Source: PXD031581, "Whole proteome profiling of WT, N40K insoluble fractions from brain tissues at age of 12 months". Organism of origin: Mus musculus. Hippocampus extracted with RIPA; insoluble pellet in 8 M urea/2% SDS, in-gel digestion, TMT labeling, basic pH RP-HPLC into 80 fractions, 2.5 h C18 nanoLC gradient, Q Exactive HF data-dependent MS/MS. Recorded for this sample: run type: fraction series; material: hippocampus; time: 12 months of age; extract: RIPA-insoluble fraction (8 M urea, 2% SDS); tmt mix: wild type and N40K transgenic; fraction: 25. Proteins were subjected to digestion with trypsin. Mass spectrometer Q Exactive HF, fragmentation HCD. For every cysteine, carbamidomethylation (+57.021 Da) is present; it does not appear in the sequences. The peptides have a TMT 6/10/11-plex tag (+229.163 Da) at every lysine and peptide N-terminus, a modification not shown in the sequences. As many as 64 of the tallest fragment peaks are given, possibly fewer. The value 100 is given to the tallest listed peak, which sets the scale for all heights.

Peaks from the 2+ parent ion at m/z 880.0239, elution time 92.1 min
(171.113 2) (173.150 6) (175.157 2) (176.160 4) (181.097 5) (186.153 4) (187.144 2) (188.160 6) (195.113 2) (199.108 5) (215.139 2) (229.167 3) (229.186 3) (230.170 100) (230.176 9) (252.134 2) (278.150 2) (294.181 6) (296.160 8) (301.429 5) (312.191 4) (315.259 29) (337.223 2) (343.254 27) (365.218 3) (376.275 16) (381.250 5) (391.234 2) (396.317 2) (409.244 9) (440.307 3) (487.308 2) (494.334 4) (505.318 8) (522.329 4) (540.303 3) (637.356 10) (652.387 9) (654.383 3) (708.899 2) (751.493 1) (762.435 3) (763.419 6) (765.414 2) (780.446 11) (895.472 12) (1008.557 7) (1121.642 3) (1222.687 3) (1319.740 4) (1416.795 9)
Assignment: LPPTLLDQFEK
Estimated probability: 0.99
Modifications: only the fixed ones
Mass error: -0.0 ppm
Explained intensity: 83%
Cleavages seen: 10 of 10
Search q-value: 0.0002
Protein match: Disks large-associated protein 3 (Dlgap3, Q6PFD5)
Organism: Mus musculus
Precursor neutral mass: 1758.033 Da
Order not fixed by the main ion series: none
Identified fragments:
(171.113 2)(int PT-CO) (173.150 6)(?) (175.157 2)(?) (176.160 4)(?) (181.097 5)(int PT-H2O) (186.153 4)(?) (187.144 2)(int TL-CO) (188.160 6)(?) (195.113 2)(int PP) (199.108 5)(int PT) (215.139 2)(int TL) (229.167 3)(?) (229.186 3)(?) (230.170 100)(cleaved tag) (230.176 9)(?) (252.134 2)(?) (278.150 2)(int PPT-H2O) (294.181 6)(int PTL-H2O) (296.160 8)(int PPT) (301.429 5)(?) (312.191 4)(int PTL) (315.259 29)(a1) (337.223 2)(?) (343.254 27)(b1) (365.218 3)(?) (376.275 16)(y1) (381.250 5)(?) (391.234 2)(?) (396.317 2)(?) (409.244 9)(int PPTL) (440.307 3)(b2) (487.308 2)(y2-H2O) (494.334 4)(?) (505.318 8)(y2) (522.329 4)(int PPTLL) (540.303 3)(int PTLLD) (637.356 10)(int PPTLLD) (652.387 9)(y3) (654.383 3)(?) (708.899 2)(y10 2+) (751.493 1)(b5) (762.435 3)(y4-H2O) (763.419 6)(y4-NH3) (765.414 2)(?) (780.446 11)(y4) (895.472 12)(y5) (1008.557 7)(y6) (1121.642 3)(y7) (1222.687 3)(y8) (1319.740 4)(y9) (1416.795 9)(y10)